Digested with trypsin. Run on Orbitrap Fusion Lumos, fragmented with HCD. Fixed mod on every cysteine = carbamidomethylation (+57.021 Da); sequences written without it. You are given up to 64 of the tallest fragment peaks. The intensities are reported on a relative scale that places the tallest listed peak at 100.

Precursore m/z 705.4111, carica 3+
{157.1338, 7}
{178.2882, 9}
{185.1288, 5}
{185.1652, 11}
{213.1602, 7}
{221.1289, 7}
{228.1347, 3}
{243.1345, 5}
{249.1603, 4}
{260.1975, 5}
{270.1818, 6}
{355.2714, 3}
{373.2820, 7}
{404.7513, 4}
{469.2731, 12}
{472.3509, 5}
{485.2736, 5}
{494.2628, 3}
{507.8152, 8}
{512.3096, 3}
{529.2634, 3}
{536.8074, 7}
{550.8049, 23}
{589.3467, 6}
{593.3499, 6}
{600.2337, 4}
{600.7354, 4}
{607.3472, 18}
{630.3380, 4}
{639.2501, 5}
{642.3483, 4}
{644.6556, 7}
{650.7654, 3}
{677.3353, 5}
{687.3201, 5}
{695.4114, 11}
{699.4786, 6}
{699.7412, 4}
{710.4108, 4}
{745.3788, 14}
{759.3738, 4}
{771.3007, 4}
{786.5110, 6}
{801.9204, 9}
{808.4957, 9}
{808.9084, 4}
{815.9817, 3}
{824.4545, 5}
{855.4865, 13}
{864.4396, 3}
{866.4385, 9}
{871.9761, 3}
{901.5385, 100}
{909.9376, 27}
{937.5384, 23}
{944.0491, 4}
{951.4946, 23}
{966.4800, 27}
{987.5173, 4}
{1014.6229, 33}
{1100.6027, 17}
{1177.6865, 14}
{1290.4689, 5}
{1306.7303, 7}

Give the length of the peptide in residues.
18 amino acid residues.

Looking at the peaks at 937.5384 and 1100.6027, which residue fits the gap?
Observed 163.0643, residue mass 163.0633, matched to tyrosine (Y).

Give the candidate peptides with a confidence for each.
{"LNKEPIIEYLN[Deamidated]SNIVLLK": "99%"}

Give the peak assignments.
ion	m/z
y8	901.5385
y9	1014.6229
b8	937.5384
b9 2+	550.8049
b10 2+	607.3472
b9	1100.6027
y10	1177.6865
b8 2+	469.2731
int. IV-CO	185.1652
b6	695.4114
b7	808.4957
y9 2+	507.8152
int. IV	213.1602
y11	1306.7303
y3	373.2820
y7	786.5110
y6	699.4786
y10 2+	589.3467
int. IE	243.1345
y2	260.1975
b4	485.2736
y4	472.3509
p-NH3 3+	699.7412
y12 2+	710.4108
y16 2+	944.0491
b7 2+	404.7513
b2	228.1347
y3-H2O	355.2714

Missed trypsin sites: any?
Cleavage was missed after K3, for a total of 1.

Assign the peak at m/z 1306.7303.
Peak at m/z 1306.7303, assigned y11: the last 11 residues (EYLNSNIVLLK), charge 1+.

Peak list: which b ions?
b2, b4, b6, b7, b8, b9 and b10.

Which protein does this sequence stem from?
Aconitate hydratase B (acnB, P36683), residues 611 to 628.